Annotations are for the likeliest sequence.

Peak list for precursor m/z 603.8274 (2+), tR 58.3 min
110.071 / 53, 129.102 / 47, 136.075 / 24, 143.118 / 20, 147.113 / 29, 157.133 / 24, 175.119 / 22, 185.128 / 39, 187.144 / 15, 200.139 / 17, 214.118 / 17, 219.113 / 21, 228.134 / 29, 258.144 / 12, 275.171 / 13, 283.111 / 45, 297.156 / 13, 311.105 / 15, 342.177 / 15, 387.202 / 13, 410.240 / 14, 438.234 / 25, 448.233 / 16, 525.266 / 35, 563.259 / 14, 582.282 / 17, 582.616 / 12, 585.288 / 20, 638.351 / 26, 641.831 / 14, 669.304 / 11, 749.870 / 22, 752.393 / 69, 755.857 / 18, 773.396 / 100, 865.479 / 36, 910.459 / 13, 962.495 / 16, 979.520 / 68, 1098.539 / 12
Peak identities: y1 147.11, y2 275.17, y3 438.23, y4 525.27, y5 638.35, y6 752.39, y7 865.48, y8 979.52, b3 228.13, b4 342.18, y1-H2O 129.10, y2-NH3 258.14, y8-NH3 962.50, a3 200.14, imm(Y) 136.08
Putative IDs:
#1 AGVNLNLSYQK [0.99]
Monoisotopic mass: 1205.6404 Da
Explained intensity: 44%
Backbone bonds with an ion: 8 of 10
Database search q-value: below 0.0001
Neutral mass: 1205.640 Da
Probably mixed in: M[+15.9949]YSELATSHPIDLC[+57.0215]R, charge 3, m/z 603.61; its peaks: y1 175.12, b2 311.11, y3 448.23, y4 563.26, y6 773.40, y7 910.46, y9 1098.54

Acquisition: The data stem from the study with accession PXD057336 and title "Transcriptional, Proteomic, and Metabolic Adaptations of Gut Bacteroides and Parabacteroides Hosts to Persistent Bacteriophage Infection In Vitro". Cleaved with trypsin. The peptide ions were fragmented by HCD; the mass spectrometer was Orbitrap Exploris 480.